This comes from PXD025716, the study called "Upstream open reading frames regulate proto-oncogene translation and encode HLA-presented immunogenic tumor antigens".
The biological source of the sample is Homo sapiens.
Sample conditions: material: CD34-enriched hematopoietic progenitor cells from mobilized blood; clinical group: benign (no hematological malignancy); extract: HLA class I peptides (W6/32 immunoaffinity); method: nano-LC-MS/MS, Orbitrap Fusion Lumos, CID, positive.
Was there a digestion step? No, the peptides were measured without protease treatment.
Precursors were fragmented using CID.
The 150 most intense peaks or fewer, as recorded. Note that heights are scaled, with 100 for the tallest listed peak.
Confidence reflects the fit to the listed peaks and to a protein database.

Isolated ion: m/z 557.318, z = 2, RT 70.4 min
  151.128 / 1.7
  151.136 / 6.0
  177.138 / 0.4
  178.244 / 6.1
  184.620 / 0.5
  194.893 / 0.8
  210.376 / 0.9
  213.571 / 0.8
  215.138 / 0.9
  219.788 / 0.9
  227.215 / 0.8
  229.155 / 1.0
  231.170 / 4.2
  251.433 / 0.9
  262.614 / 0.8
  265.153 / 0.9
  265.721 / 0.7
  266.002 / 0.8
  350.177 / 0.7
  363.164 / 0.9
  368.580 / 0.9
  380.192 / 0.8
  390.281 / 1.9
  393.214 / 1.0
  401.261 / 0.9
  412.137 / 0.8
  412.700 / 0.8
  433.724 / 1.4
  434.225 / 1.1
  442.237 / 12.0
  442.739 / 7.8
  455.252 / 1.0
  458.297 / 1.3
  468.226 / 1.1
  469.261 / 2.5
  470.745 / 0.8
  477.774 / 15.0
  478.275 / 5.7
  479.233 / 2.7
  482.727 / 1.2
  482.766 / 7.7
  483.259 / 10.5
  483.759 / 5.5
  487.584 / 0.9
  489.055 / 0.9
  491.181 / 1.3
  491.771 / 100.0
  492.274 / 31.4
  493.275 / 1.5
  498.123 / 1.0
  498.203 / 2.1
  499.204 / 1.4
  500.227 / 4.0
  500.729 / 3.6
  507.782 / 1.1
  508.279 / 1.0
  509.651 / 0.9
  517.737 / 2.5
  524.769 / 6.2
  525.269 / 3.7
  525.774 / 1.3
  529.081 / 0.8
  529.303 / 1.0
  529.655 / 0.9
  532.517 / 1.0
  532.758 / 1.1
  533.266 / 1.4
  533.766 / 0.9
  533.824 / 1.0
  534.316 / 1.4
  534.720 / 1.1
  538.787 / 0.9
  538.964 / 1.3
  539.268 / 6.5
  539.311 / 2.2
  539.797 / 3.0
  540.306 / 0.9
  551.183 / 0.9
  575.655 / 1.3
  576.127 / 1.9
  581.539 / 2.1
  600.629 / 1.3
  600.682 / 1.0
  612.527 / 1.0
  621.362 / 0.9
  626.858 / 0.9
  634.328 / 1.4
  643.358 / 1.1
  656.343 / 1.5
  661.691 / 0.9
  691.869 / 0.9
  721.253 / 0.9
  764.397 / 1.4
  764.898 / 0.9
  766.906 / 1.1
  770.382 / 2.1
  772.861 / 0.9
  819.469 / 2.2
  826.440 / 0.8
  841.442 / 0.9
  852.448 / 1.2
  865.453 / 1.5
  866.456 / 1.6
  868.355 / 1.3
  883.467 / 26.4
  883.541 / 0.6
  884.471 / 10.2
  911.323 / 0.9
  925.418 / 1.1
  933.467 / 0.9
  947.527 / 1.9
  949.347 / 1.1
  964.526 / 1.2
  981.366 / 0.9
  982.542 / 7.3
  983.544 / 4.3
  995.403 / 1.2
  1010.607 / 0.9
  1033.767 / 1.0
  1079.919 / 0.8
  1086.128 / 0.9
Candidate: EHILYNLVL
Match confidence: confident
Calculated monoisotopic mass: 1112.6230 Da
Cleavages seen: 6 of 8
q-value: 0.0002
Protein: FHF complex subunit HOOK interacting protein 2A (FHIP2A, Q5W0V3)
Position in protein: 484-492
Neutral mass: 1112.621 Da
Marked peaks:
231.170	y2
380.192	b3
433.724	b7-NH3++
434.225	b7-NH3++ M+1
442.237	b7++
442.739	b7++ M+1
458.297	y4
482.766	b8-H2O++
483.259	b8-NH3++
483.759	b8-NH3++ M+1
491.771	b8++
492.274	b8++ M+1
621.362	y5
656.343	b5
770.382	b6
865.453	b7-H2O
883.467	b7
884.471	b7 M+1
964.526	b8-H2O
982.542	b8
983.544	b8 M+1